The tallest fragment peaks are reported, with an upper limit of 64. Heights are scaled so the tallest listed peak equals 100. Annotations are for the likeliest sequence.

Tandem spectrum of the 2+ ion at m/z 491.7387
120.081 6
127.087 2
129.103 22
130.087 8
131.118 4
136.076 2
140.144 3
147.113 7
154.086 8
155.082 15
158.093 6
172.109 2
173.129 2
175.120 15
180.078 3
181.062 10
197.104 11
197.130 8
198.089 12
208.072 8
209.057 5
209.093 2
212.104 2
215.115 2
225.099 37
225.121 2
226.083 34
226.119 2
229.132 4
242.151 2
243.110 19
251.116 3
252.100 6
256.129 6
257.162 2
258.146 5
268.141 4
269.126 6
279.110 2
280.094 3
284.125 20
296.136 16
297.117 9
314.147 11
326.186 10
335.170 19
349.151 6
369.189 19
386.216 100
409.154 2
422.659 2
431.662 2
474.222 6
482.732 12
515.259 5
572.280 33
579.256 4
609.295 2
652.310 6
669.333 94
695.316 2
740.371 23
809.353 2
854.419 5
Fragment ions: 175.120 -> y1, 386.216 -> y4, 515.259 -> y5, 572.280 -> y6, 669.333 -> y7, 335.170 -> y7++, 740.371 -> y8, 854.419 -> y9, 243.110 -> b2, 314.147 -> b3, 158.093 -> y1-NH3, 369.189 -> y4-NH3, 652.310 -> y7-NH3, 225.099 -> b2-H2O, 226.083 -> b2-NH3, 296.136 -> b3-H2O, 297.117 -> b3-NH3, 579.256 -> b6-H2O, 215.115 -> a2, 482.732 -> precursor-H2O++, 127.087 -> internal PG-CO, 155.082 -> internal PG, 212.104 -> internal PGG, 226.119 -> internal APG, 284.125 -> internal PGE
Best hit: QNAPGEPGGR
Estimated probability: 99%
Mods: none | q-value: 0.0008 | Source protein: ATP-dependent DNA helicase DDX31 (DDX31, Q9H8H2) | Location: 805-814 | Residues whose order the peaks leave open: P7-G9

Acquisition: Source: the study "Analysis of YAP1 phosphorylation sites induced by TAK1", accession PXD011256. Sample: Homo sapiens. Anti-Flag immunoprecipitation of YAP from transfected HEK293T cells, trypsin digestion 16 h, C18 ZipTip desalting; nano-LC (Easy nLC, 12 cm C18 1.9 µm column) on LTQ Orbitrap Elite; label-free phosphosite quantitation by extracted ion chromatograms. Experimental condition: strain: HEK293T; material: cells; genotype: Flag-YAP with HA-TAK1 kinase-dead overexpression; extract: anti-Flag immunoprecipitate (YAP). The protein sample was treated with trypsin for digestion. Setup: LTQ Orbitrap Elite, HCD.